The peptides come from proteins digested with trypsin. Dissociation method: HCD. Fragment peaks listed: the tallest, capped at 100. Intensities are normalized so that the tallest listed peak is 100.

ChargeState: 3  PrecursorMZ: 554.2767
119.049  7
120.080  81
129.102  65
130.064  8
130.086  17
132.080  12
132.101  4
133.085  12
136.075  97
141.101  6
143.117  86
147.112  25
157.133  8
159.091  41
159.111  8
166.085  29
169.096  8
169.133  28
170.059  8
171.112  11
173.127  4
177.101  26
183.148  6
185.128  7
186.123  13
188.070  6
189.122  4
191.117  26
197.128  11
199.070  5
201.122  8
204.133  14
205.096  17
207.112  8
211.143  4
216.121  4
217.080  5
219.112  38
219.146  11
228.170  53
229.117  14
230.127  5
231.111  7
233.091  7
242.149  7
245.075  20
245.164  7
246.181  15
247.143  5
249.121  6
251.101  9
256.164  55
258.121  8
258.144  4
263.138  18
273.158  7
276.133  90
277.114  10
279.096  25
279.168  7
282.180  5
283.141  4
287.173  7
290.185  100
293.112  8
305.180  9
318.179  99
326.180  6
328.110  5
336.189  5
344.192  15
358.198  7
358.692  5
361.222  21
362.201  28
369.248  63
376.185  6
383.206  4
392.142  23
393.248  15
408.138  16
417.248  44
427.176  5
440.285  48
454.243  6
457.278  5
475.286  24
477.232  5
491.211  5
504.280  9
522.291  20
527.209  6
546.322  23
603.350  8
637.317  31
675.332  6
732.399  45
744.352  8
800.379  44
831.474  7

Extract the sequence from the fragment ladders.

Neutral mass 1659.808 Da (precursor m/z 554.2767, 3+).

We read the y series from the C-terminus, starting from water plus a proton (19.018):
y1 147.112: +128.094 = K
y2 246.181: +99.069 = V
y3 393.248: +147.067 = F
y4 522.291: +129.043 = E
y5 637.317: +115.026 = D
y6 800.379: +163.062 = Y
Remaining mass between the last y ion and MH+: 860.44 = a gap (residues unknown)

The b series goes from the N-terminus, and its starting value is a proton (1.007):
b1 171.112: +170.105 = L/I with the terminal +57.02
b2 318.179: +147.067 = F
b3 417.248: +99.069 = V
b5 675.332: +258.084 = maybe E + E

Joining the ladders at b 675.332 and y 800.379: 186.11 = a gap that fits S + V (order open)

Sequence with mass gaps: [Carbamidomethyl]-LFV(258.084 Da)(186.11 Da)YDEFVK. Read L as L or I.

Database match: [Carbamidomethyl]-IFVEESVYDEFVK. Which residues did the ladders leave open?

258.084: EE, 258.085 by calculation
186.11: SV, 186.100 by calculation
Calculated mass 1659.803 Da; observed 1659.808 Da.

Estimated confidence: very likely
Explained peaks: y1 = 147.112; y2 = 246.181; y3 = 393.248; y3(2+) = 197.128; y4 = 522.291; y5 = 637.317; y6 = 800.379; b1 = 171.112; b2 = 318.179; b3 = 417.248; b5 = 675.332; y1-H2O = 129.102; y1-NH3 = 130.086; y2-H2O = 228.170; y4-H2O = 504.280; b6-H2O = 744.352; a1 = 143.117; a2 = 290.185; internal-FVE = 376.185; internal-DEF = 392.142; internal-YDE = 408.138; internal-DEFV = 491.211; imm(F) = 120.080; imm(Y) = 136.075